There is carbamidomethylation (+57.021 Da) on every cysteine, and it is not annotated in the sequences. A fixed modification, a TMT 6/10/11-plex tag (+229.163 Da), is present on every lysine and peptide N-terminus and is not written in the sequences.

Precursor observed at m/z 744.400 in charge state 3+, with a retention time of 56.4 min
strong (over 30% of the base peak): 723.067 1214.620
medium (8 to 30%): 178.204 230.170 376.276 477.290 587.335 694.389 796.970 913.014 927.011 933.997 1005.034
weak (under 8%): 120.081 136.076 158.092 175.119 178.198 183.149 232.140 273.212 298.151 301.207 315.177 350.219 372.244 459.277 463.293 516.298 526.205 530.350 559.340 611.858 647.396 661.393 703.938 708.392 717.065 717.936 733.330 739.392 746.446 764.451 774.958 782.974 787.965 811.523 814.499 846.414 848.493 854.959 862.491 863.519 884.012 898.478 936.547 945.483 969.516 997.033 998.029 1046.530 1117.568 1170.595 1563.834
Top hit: AASGAPLRPATVLGTMEM(ox)GR
ID confidence: 95%
Alternative assignments: none close
Chemical formula: C91[13C]4H164N27[15N]O29S2; Monoisotopic mass: 2230.1765 Da; Matched intensity: 64%; Bonds covered: 15 of 19; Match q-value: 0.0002; Taxon: Mus musculus; Residues whose order the peaks leave open: P6-R8, P9-T11
Assignments: {"158.092": "y1-NH3+", "175.119": "y1+", "230.170": "whole tag", "232.140": "y2+", "273.212": "a1+", "301.207": "b1+", "315.177": "y3-CH4SO+", "372.244": "b2+", "459.277": "b3+", "477.290": "b8++", "516.298": "b4+", "559.340": "a5+", "587.335": "b5+", "611.858": "b11++", "661.393": "b12++", "717.936": "b13++", "723.067": "precursor-CH4SO+++", "733.330": "y7-CH4SO+", "746.446": "b14++", "787.965": "b15-H2O++", "796.970": "b15++", "846.414": "y8-CH4SO+", "862.491": "b16++", "927.011": "b17++", "936.547": "b8-NH3+", "945.483": "y9-CH4SO+", "1046.530": "y10-CH4SO+", "1117.568": "y11-CH4SO+", "1214.620": "y12-CH4SO+"}

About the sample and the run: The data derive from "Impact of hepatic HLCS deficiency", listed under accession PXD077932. Material from Mus musculus was analysed. Study of how liver-specific loss of the biotin ligase Hlcs, which removes all biotin-dependent carboxylation, changes the liver proteome. Livers of 24 h fasted Hlcs floxed mice injected with eGFP (control) or iCre virus were pooled in one TMT 10-plex set and fractionated into 24 fractions. Conditions of this sample: run type: fraction series; material: liver; genotype: Hlcs floxed; time: 24 h fasted; tmt mix: eGFP-injected control and iCre-injected Hlcs liver knockout; fraction: 4. The digesting enzyme was trypsin. Fragmentation by HCD; spectra measured on Orbitrap Fusion Lumos.